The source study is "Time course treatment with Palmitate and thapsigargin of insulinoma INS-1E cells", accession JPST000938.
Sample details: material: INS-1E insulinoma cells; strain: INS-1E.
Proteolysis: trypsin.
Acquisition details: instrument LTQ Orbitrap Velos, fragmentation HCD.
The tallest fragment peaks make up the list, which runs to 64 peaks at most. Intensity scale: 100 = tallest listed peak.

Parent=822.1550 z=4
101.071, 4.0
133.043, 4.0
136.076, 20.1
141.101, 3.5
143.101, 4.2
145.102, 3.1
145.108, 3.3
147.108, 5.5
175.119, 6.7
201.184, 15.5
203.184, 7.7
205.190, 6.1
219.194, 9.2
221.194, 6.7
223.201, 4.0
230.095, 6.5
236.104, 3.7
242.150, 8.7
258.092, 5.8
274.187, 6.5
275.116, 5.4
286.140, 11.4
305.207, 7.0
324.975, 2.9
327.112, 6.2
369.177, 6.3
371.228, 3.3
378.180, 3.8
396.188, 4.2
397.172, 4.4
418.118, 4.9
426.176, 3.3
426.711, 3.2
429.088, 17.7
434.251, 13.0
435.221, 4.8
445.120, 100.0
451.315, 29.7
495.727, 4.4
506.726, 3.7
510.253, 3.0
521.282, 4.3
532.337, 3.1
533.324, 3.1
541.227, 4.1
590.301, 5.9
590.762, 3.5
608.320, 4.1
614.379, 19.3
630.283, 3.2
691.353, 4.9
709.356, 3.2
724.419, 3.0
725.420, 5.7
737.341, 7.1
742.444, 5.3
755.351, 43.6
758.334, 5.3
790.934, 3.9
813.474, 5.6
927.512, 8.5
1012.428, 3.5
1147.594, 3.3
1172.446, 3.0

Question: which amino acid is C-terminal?
Lysine (K)

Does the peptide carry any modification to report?
Yes. Present: an iTRAQ 8-plex tag on the N-terminus, oxidation on M4, carbamidomethylation on C6, carbamidomethylation on C7 and an iTRAQ 8-plex tag on K23.

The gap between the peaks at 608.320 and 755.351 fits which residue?
For a gap of 147.031, the match is methionine (M) with oxidation, with residue mass 147.035.

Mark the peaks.
451.315 -> y1 +K(+304.21); 614.379 -> y2 +Y; 742.444 -> y3 +Q; 813.474 -> y4 +A; 927.512 -> y5 +N; 1147.594 -> y7 +GY; 434.251 -> b1 +(+304.21)-E; 521.282 -> b2 +S; 608.320 -> b3 +S; 755.351 -> b4 +M(+15.99); 1012.428 -> b6 +PC(+57.02); 1172.446 -> b7 +C(+57.02); 724.419 -> y3-18; 590.301 -> b3-18; 691.353 -> b4-64; 737.341 -> b4-18; 286.140 -> int LGD; 418.118 -> int PC(+57.02)C(+57.02); 758.334 -> int PC(+57.02)C(+57.02)VLQ; 101.071 -> imm(Q); 133.043 -> imm(C(cam)); 136.076 -> imm(Y); 305.207 -> cleaved tag

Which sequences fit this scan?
{"(+304.21)-ESSM(+15.99)PC(+57.02)C(+57.02)VLQLGDIIDGYNAQYK(+304.21)": 0.99}

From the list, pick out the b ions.
b1, b2, b3, b4, b6 and b7.

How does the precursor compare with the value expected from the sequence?
The mass error is -2.1 ppm, as the calculated m/z is 822.1567.

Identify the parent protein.
Manganese-dependent ADP-ribose/CDP-alcohol diphosphatase (Adprm, Q5M886, Rattus norvegicus), residues 62 to 84.